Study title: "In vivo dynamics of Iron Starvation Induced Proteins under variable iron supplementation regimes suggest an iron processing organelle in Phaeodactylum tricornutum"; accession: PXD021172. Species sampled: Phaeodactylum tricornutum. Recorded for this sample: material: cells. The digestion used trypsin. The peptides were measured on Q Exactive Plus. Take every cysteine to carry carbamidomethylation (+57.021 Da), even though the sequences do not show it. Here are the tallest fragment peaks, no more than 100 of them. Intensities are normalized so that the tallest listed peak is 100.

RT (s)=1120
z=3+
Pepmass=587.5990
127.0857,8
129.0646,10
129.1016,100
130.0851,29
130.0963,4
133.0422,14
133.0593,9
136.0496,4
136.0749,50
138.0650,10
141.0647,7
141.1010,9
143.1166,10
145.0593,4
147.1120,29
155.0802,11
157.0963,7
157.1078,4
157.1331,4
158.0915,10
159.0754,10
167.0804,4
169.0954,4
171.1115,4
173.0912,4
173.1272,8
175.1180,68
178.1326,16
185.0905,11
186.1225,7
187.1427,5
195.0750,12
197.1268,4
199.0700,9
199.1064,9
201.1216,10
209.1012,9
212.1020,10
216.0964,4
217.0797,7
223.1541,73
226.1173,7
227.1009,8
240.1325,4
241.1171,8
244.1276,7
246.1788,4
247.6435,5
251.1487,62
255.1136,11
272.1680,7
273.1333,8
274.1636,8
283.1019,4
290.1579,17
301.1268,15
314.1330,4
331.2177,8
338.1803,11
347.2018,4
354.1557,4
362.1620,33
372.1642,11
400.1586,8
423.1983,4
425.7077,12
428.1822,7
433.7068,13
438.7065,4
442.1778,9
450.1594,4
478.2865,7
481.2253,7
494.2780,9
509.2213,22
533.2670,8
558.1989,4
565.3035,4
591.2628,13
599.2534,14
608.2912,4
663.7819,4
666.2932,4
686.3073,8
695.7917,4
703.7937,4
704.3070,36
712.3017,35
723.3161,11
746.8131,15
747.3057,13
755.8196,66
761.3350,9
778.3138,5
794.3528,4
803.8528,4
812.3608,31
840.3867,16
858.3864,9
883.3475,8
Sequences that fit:
1. HLSP(+15.99)ESEDEQDFRR | 40%
Observed mass: 1759.775 Da
Identified fragments:
m/z 157.1078: y1-H2O
m/z 158.0915: y1-NH3
m/z 175.1180: y1
m/z 223.1541: a2
m/z 226.1173: b4++
m/z 251.1487: b2
m/z 331.2177: y2
m/z 338.1803: b3
m/z 425.7077: y6++
m/z 478.2865: y3
m/z 591.2628: y9++
m/z 703.7937: y11-NH3++
m/z 712.3017: y11++
m/z 746.8131: y12-H2O++
m/z 747.3057: y12-NH3++
m/z 755.8196: y12++
m/z 803.8528: y13-NH3++
m/z 812.3608: y13++